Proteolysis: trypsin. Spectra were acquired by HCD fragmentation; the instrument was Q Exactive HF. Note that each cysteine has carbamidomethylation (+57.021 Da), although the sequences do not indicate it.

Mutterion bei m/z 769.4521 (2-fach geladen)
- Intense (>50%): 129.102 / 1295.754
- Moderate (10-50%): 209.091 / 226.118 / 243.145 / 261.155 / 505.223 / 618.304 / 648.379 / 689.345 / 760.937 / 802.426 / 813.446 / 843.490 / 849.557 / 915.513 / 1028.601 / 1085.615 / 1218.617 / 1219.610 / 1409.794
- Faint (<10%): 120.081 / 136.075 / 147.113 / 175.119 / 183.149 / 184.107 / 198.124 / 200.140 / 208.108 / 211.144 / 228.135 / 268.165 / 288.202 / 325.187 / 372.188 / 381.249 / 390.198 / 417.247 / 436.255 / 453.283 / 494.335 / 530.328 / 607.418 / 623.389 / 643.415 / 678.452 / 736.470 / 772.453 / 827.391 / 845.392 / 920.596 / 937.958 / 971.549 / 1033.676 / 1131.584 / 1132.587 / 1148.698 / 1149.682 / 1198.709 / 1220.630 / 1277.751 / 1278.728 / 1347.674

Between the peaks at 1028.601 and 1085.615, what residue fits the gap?
They sit 57.014 apart, and that matches glycine (G) (residue mass 57.021).

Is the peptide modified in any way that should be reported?
None.

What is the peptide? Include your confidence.
KNPLGLLIALDENK
Estimated probability: 0.99

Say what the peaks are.
129.102 y(1)-H2O | 147.113 y(1) | 183.149 internal PL-CO | 211.144 internal PL | 226.118 b(2)-NH3 | 243.145 b(2) | 261.155 y(2) | 268.165 internal PLG | 325.187 internal NPL | 372.188 y(3)-H2O | 381.249 internal PLGL | 390.198 y(3) | 436.255 b(4)-NH3 | 453.283 b(4) | 494.335 internal PLGLL | 505.223 y(4) | 607.418 internal PLGLLI | 618.304 y(5) | 623.389 b(6) | 648.379 y(12)++ | 689.345 y(6) | 736.470 b(7) | 760.937 precursor-NH3++ | 802.426 y(7) | 849.557 b(8) | 915.513 y(8) | 920.596 b(9) | 1028.601 y(9) | 1033.676 b(10) | 1085.615 y(10) | 1148.698 b(11) | 1198.709 y(11) | 1277.751 b(12) | 1278.728 y(12)-NH3 | 1295.754 y(12) | 1409.794 y(13)
Probably co-isolated: QVVSSSEQLQSCQAEIIELR [z=3] - 175.119 y(1) | 228.135 b(2) | 288.202 y(2) | 417.247 y(3) | 530.328 y(4) | 643.415 y(5) | 772.453 y(6) | 843.490 y(7) | 971.549 y(8) | 1131.584 y(9) | 1218.617 y(10)